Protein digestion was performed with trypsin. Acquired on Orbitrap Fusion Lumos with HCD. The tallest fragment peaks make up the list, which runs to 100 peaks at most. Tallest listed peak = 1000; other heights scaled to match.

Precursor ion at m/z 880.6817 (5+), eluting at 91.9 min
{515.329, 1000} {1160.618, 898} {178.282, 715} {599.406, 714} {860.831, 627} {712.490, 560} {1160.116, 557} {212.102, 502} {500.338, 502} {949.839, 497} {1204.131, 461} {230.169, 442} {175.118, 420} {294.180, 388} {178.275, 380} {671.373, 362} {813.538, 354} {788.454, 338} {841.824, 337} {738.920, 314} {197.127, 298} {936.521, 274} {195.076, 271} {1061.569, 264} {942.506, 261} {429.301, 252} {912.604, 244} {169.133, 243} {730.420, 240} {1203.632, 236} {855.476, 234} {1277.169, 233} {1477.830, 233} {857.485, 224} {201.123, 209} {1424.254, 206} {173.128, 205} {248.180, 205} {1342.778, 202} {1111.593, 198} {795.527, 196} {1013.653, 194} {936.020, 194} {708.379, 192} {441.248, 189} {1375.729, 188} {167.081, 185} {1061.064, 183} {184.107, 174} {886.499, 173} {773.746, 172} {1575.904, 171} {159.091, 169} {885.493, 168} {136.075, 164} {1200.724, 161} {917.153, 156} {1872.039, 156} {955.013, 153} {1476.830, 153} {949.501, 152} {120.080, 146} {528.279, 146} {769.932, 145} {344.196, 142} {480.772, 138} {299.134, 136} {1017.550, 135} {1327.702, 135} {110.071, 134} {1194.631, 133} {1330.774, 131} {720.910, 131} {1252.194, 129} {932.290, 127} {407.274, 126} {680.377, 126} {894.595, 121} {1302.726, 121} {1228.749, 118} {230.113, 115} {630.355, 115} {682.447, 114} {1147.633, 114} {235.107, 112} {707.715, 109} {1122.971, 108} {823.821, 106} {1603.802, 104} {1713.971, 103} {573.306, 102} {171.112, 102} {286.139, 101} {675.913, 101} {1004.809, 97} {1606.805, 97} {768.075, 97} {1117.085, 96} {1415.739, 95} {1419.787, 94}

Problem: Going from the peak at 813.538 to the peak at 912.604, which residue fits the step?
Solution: Measured gap 99.066 versus residue mass 99.068: a match to valine (V).

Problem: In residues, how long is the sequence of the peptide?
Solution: 37 residues long.

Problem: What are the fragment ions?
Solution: y1 +R (175.12); y5 (515.33); y6 +D (630.36); y9 +NK[+229.1629]V (1200.72); y11 +FE (1476.83); y11^2 (738.92); y12 +V (1575.90); y12^2 (788.45); y14^2 +GH (885.49); y15^2 +T (936.02); y16^2 +Y (1017.55); y17^2 +S (1061.06); y17^3 (707.72); y18^2 +T (1111.59); y19^2 +P (1160.12); y19^3 (773.75); y20^2 +S (1203.63); y21^2 +F (1277.17); y23^3 +PV (917.15); y24^3 +P (949.50); b2 +AK[+229.1629] (429.30); b3 +A (500.34); b4 +V (599.41); b5 +I (712.49); b6 +T (813.54); b6^2 (407.27); b7 +V (912.60); b8 +T (1013.65); b10 +QS (1228.75); b11 +N (1342.78); y20-H2O^2 (1194.63); b6-H2O (795.53); b7-H2O (894.60); PV-CO internal (169.13); AV internal (171.11); TV-CO internal (173.13); NP-CO internal (184.11); PV internal (197.13); TV internal (201.12); NP internal (212.10); TQ internal (230.11); FS internal (235.11); SPT internal (286.14); PPV internal (294.18); SNP internal (299.13); PVF internal (344.20); PPVF internal (441.25); PPVFS internal (528.28); imm. H (110.07); imm. F (120.08); imm. Y (136.08); tag ion (230.17); y15^2+i (936.52); y24^3+i (949.84); y17^2+i (1061.57); y19^2+i (1160.62); y20^2+i (1204.13); y11+i (1477.83)

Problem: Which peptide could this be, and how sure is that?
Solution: AK[+229.1629]AVITVTQSNPNPPVFSPTSYTGHVFENK[+229.1629]VDAGIVR
Confidence: 99%

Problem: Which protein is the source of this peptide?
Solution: hydroxyisourate hydrolase (LOC489647, A0A8C0MZB2, Canis lupus), residues 342 to 378.

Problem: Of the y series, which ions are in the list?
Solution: y1, y5, y6, y9, y11, y12, y14, y15, y16, y17, y18, y19, y20, y21, y23 and y24.